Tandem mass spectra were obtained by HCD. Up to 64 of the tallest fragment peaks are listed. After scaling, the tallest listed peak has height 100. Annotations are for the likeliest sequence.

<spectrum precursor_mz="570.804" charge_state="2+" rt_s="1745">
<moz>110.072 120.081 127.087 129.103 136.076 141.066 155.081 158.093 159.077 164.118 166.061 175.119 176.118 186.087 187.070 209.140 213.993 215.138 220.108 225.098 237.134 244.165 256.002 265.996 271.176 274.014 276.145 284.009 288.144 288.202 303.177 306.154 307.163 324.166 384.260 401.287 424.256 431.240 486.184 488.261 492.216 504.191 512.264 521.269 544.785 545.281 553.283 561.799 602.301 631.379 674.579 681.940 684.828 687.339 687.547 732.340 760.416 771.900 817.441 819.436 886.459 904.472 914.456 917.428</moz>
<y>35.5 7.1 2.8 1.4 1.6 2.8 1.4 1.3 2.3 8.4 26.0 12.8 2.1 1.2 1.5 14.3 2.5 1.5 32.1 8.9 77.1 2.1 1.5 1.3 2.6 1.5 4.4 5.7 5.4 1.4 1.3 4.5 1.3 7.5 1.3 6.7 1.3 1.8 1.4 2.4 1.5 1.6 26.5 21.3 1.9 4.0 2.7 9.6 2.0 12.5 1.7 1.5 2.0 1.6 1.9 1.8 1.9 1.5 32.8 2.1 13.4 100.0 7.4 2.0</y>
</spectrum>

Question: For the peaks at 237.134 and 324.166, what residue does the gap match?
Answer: Between the peaks lies a gap of 87.032, matching serine (S), for which the residue mass is 87.032.

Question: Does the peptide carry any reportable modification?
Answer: Nope.

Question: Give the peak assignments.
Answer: {"175.12": "y1", "288.20": "y2", "401.29": "y3", "631.38": "y5", "760.42": "y6", "817.44": "y7", "904.47": "y8", "521.27": "y9++", "237.13": "b2", "324.17": "b3", "158.09": "y1-NH3", "271.18": "y2-NH3", "384.26": "y3-NH3", "886.46": "y8-H2O", "512.26": "y9-H2O++", "306.15": "b3-H2O", "492.22": "b5-H2O", "209.14": "a2", "561.80": "precursor-H2O++", "159.08": "internal GE-CO", "187.07": "internal GE", "225.10": "internal HS", "110.07": "Imm-H"}

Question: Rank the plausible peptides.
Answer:
* VHSGETEILR (0.99)

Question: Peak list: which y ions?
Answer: y1, y2, y3, y5, y6, y7, y8 and y9.

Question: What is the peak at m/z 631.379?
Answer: That peak, m/z 631.379, is y5: the last 5 residues (TEILR), charge 1+.

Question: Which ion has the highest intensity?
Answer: The ion y8 accounts for m/z 904.472: the last 8 residues (SGETEILR), charge 1+.